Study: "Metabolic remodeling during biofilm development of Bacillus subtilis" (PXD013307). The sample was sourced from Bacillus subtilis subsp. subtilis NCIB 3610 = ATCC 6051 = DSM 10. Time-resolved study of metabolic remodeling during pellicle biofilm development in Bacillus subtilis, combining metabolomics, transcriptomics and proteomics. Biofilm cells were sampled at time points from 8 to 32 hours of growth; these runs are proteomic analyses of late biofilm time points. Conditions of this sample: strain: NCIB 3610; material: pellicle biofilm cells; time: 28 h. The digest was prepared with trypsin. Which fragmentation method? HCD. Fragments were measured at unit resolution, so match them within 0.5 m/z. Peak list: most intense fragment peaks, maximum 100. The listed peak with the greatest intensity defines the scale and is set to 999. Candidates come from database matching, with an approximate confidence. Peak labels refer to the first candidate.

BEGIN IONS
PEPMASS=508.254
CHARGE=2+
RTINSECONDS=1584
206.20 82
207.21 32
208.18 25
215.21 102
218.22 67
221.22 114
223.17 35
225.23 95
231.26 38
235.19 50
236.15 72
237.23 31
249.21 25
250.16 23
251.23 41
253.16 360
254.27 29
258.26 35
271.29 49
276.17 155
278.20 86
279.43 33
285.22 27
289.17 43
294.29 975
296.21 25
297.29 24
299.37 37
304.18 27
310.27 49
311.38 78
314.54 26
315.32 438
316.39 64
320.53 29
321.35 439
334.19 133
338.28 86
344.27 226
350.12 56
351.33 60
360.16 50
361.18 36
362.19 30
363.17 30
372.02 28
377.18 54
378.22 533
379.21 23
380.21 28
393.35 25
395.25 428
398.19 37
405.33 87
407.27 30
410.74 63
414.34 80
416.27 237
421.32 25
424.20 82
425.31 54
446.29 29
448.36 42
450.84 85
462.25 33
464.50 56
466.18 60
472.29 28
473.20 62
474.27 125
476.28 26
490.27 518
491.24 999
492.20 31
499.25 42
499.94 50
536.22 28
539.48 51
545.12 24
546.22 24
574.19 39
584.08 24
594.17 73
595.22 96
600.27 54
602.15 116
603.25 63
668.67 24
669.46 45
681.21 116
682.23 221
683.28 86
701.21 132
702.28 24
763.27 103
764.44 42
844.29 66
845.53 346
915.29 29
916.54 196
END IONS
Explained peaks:
y2	218.22
a2	225.23
b2	253.16
y3	315.32
b3-H2O	398.19
y4	414.34
b3	416.27
y7²⁺	450.84
y5	600.27
b4	602.15
b5	701.21
b5 13C	702.28
y6	763.27
y6 13C	764.44
Proposed peptide: DHYWVPAK 0.99
Theoretical neutral mass: 1014.4923 Da
Explained intensity: 18%
Bonds covered: 6 of 7
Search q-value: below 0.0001
Measured neutral mass: 1014.493 Da